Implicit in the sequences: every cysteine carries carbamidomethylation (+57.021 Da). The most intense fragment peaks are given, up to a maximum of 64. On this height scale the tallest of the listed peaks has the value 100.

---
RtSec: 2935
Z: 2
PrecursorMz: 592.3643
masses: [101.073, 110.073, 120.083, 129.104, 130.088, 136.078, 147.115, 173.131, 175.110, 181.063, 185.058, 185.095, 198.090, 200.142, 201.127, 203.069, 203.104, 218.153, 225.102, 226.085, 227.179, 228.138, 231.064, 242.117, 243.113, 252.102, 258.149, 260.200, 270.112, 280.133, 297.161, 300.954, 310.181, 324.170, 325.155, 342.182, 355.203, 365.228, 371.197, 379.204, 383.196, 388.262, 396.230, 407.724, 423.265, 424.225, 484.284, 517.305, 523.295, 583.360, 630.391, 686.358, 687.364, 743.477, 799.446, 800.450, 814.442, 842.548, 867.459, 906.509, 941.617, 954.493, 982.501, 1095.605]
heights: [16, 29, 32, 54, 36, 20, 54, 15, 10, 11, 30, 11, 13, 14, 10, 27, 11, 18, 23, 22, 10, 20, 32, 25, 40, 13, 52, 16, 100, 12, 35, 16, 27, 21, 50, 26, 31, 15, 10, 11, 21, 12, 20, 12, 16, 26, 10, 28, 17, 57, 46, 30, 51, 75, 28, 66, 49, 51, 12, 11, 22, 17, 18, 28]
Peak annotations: y1 +K = 147.115, y2 +I = 260.200, y3 +Q = 388.262, y4 +E = 517.305, y5 +L = 630.391, y6 +L = 743.477, y7 +V = 842.548, y8 +V = 941.617, b2 +QN = 243.113, b3 +V = 342.182, y1-H2O = 129.104, y1-NH3 = 130.088, b2-H2O = 225.102, b2-NH3 = 226.085, b3-H2O = 324.170, b3-NH3 = 325.155, b4-NH3 = 424.225, b8-H2O = 906.509, a1 = 101.073, precursor-H2O(2+) = 583.360, int. LEQ = 371.197, int. LLEQ = 484.284
Candidate sequences:
* QNVVLLEQIK - confident
Modified residues: none; Formula: C53H94N14O16; Calculated mass: 1182.6972 Da; Precursor error: +14.2 ppm; Bonds covered: 8 of 9; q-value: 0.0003

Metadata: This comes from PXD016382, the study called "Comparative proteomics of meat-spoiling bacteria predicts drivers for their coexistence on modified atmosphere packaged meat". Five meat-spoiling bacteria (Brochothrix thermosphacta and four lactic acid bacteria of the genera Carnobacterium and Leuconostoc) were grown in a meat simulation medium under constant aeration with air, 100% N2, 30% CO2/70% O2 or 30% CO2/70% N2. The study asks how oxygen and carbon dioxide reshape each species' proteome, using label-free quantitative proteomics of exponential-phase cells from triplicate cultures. Cleavage enzyme: trypsin. Peptides were fragmented with HCD and the spectra were recorded on Q Exactive HF-X.